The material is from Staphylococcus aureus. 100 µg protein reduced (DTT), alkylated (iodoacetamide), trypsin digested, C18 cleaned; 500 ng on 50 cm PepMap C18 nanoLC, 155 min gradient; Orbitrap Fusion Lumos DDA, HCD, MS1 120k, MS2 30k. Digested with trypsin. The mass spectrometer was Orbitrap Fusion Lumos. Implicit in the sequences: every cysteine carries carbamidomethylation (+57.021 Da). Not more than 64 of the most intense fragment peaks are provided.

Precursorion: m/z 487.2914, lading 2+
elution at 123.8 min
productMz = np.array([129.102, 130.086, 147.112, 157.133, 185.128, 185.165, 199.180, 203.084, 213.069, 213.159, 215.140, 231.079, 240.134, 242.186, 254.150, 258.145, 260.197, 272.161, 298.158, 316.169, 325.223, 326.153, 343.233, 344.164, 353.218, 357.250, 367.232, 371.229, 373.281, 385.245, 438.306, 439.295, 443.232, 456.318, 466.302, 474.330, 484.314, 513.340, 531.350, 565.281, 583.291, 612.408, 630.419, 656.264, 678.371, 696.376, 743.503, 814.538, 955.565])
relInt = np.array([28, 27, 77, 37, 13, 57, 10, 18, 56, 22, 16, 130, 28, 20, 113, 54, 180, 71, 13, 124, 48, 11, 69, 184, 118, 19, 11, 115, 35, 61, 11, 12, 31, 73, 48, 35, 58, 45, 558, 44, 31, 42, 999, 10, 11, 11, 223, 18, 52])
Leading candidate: (fo)-MAIVGTIIK 80%
Precursor neutral mass: 972.568 Da
Assignments:
129.102: y1-H2O
130.086: y1-NH3
147.112: y1
157.133: int AI-CO
185.128: int AI
185.165: int IV-CO
203.084: a2
213.069: b2-H2O
213.159: int IV
215.140: int TI
231.079: b2
240.134: int VGT-H2O
242.186: y2-H2O
254.150: int GTI-H2O
258.145: int VGT
260.197: y2
272.161: int GTI
316.169: a3
326.153: b3-H2O
344.164: b3
371.229: int IVGT
373.281: y3
385.245: int GTII
443.232: b4
456.318: y4-H2O
474.330: y4
513.340: y5-H2O
531.350: y5
583.291: b6-H2O
612.408: y6-H2O
630.419: y6
696.376: b7-H2O
743.503: y7
814.538: y8